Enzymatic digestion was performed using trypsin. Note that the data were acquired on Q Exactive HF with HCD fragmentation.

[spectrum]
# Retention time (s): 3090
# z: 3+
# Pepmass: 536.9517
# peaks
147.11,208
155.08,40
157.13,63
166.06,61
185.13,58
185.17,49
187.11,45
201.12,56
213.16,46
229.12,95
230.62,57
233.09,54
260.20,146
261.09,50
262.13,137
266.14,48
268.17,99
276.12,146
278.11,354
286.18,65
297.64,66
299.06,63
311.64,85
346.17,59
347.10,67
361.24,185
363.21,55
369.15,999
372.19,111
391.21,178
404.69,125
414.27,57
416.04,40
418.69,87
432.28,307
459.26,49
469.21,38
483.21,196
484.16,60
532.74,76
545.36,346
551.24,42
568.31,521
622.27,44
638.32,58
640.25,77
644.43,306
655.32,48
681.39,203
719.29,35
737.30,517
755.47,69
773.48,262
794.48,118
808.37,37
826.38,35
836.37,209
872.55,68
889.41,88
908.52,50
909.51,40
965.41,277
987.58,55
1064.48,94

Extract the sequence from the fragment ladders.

Precursor m/z = 536.9517, charge = 3+, neutral mass = 1607.833 Da.

From a start of water plus a proton (19.018), the y ions read from the C-terminal end:
y1 147.11: +128.09 = K
y2 260.20: +113.09 = L/I
y3 361.24: +101.04 = T
y4 432.28: +71.04 = A
y5 545.36: +113.08 = L/I
y6 644.43: +99.07 = V
y7 773.48: +129.05 = E
y8 872.55: +99.07 = V
y9 987.58: +115.03 = D
Between the last y ion and the whole peptide (MH+): 621.26 = an open gap

The b series goes from the N-terminus, and its starting value is a proton (1.007):
b2 155.08: +154.07 = a gap consistent with G + P
b4 391.21: +236.13 = a gap consistent with H + V
b5 551.24: +160.03 = C(+57.02)
b6 622.27: +71.03 = A
b7 737.30: +115.03 = D
b8 836.37: +99.07 = V
b9 965.41: +129.04 = E
b10 1064.48: +99.07 = V

That gives [154.07][236.13]C(+57.02)ADVEVLATLK; these steps do not settle the rest. Mass does not tell L from I, so L stands for either.

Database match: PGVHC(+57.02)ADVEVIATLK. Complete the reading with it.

154.07: PG, 154.074 by calculation
236.13: VH, 236.127 by calculation
The peptide's calculated mass is 1607.834 Da.

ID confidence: 99%
Peaks accounted for: y1 (147.11), b2 (155.08), int(IA-CO) (157.13), int(IA) (185.13), int(VI-CO) (185.17), int(VE-CO) (201.12), int(VI) (213.16), int(VE) (229.12), y2 (260.20), int(IAT-H2O) (268.17), b5++ (276.12), int(IAT) (286.18), b6++ (311.64), int(C(+57.02)AD) (347.10), y3 (361.24), a4 (363.21), b7++ (369.15), b4 (391.21), y4-H2O (414.27), b8++ (418.69), y4 (432.28), b9++ (483.21), int(HC(+57.02)AD) (484.16), b10++ (532.74), y5 (545.36), b5 (551.24), b6 (622.27), y6 (644.43), b7-H2O (719.29), b7 (737.30), y7-H2O (755.47), y7 (773.48), a8 (808.37), b8 (836.37), y8 (872.55), b9 (965.41), y9 (987.58), b10 (1064.48)